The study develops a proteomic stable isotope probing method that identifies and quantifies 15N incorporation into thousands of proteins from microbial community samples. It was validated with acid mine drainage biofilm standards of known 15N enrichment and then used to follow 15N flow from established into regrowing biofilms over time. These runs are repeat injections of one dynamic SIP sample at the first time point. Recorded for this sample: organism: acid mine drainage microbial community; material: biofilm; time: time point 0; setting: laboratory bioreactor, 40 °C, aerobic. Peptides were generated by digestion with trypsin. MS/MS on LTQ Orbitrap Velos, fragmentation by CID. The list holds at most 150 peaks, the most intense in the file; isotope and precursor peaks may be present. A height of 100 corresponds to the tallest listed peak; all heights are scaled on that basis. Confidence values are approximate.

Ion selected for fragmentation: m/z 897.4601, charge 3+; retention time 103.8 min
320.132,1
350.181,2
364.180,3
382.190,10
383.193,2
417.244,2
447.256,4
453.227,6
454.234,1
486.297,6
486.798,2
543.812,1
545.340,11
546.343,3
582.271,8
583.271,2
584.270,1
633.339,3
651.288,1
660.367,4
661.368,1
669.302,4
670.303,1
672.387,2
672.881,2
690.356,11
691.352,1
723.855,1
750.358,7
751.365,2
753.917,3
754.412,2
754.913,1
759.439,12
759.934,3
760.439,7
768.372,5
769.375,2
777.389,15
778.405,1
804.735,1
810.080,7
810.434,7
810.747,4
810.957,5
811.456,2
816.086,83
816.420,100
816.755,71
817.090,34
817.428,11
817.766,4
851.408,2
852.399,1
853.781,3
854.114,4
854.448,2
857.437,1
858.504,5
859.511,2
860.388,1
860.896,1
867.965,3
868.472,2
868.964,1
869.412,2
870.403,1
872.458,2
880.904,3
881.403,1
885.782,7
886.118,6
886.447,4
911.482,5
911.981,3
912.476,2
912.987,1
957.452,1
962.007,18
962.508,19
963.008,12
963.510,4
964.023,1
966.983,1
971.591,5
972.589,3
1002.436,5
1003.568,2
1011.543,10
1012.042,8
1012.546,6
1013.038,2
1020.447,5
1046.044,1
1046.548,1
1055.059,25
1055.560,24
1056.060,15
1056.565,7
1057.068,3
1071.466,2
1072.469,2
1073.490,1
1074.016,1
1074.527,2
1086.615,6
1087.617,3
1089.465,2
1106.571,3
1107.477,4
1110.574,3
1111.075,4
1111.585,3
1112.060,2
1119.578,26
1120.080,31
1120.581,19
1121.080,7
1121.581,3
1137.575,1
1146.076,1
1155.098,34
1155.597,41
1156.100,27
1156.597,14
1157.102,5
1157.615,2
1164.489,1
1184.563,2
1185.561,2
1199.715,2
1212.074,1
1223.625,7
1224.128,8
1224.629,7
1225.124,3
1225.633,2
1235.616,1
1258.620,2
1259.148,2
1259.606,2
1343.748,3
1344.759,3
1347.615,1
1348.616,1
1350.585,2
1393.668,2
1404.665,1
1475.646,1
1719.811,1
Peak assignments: 417.244 = y3; 545.340 = y4; 660.367 = y5; 759.439 = y6; 858.504 = y7; 971.591 = y8; 486.297 = y8++; 1086.615 = y9; 543.812 = y9++; 1343.748 = y12; 672.387 = y12++; 753.917 = y13++; 867.965 = y15++; 911.482 = y16++; 962.007 = y17++; 1011.543 = y18++; 1055.059 = y19++; 1119.578 = y20++; 1155.098 = y21++; 1223.625 = y22++; 816.086 = y22+++; 853.781 = y23+++; 382.190 = b3; 453.227 = b4; 582.271 = b5; 669.302 = b6; 768.372 = b7; 869.412 = b8; 1071.466 = b10; 1184.563 = b11; 1347.615 = b12; 860.388 = b16++; 1137.575 = b21++; 1258.620 = b23++; 1046.044 = y19-H2O++; 1110.574 = y20-H2O++; 364.180 = b3-H2O; 651.288 = b6-H2O; 750.358 = b7-H2O; 851.408 = b8-H2O; 383.193 = b3 13C; 454.234 = b4 13C; 486.798 = y8++ 13C; 546.343 = y4 13C; 583.271 = b5 13C; 584.270 = b5 13C2; 661.368 = y5 13C; 670.303 = b6 13C; 751.365 = b7-H2O 13C; 754.412 = y13++ 13C; 754.913 = y13++ 13C2; 760.439 = y6 13C; 769.375 = b7 13C; 816.420 = y22+++ 13C; 816.755 = y22+++ 13C2; 817.090 = y22+++ 13C3; 854.114 = y23+++ 13C; 854.448 = y23+++ 13C2; 859.511 = y7 13C; 860.896 = b16++ 13C; 868.472 = y15++ 13C; 911.981 = y16++ 13C; 912.476 = y16++ 13C2; 962.508 = y17++ 13C; 963.008 = y17++ 13C2; 963.510 = y17++ 13C3; 972.589 = y8 13C; 1012.042 = y18++ 13C; 1012.546 = y18++ 13C2; 1046.548 = y19-H2O++ 13C; 1055.560 = y19++ 13C; 1056.060 = y19++ 13C2; 1056.565 = y19++ 13C3; 1072.469 = b10 13C; 1087.617 = y9 13C; 1111.075 = y20-H2O++ 13C; 1111.585 = y20-H2O++ 13C2; 1120.080 = y20++ 13C; 1120.581 = y20++ 13C2; 1121.080 = y20++ 13C3; 1155.597 = y21++ 13C; 1156.100 = y21++ 13C2; 1156.597 = y21++ 13C3; 1185.561 = b11 13C; 1224.128 = y22++ 13C; 1224.629 = y22++ 13C2; 1225.124 = y22++ 13C3; 1344.759 = y12 13C; 1348.616 = b12 13C
Putative IDs:
  MIHAESVTSDLYGSLDLVVDKLER (confident)
Molecular formula: C117H192N30O40S
Calculated monoisotopic mass: 2689.3633 Da
Error: -1.8 ppm
Matched intensity: 83%
Cleavages seen: 20 of 23
Precursor neutral mass: 2689.358 Da